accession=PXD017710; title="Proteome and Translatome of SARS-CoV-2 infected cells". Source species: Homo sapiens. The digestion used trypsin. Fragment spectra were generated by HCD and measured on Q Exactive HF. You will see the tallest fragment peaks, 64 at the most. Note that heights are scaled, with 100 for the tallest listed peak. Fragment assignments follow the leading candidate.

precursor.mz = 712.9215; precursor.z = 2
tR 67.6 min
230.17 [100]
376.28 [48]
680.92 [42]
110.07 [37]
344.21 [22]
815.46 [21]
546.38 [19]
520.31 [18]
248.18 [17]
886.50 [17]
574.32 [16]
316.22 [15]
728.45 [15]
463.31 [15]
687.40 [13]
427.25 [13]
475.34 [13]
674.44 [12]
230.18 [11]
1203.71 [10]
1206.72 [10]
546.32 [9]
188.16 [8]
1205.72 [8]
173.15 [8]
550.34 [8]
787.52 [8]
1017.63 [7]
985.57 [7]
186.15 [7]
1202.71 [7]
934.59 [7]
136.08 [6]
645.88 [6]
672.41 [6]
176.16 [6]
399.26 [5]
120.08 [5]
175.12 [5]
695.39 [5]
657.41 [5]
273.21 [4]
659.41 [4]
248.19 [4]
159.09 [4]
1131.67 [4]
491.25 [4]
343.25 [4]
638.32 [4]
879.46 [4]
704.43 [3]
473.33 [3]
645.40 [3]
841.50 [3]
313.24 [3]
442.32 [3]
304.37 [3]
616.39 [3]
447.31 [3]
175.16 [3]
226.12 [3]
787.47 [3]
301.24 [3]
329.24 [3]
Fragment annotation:
- 120.08: immonium F
- 230.17: cleaved tag
- 316.22: a1
- 344.21: b1
- 376.28: y1
- 427.25: b2-CH4SO
- 475.34: y2
- 491.25: b2
- 546.38: y3
- 574.32: b3-CH4SO
- 638.32: b3
- 657.41: y4-NH3
- 674.44: y4
- 680.92: prec-CH4SO²⁺
- 687.40: b4-CH4SO
- 787.52: y5
- 815.46: b5-CH4SO
- 879.46: b5
- 886.50: b6-CH4SO
- 934.59: y6
- 985.57: b7-CH4SO
- 1017.63: y7-CH4SO
Best candidate: (tmt)-NM(ox)FLQAVK(tmt) [99%]
Formula: C59[13C]8H111N13[15N]2O16S
Mass error: +1.5 ppm
Intensity explained: 58%
Bond coverage: 7 of 7
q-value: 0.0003
Precursor neutral mass: 1423.828 Da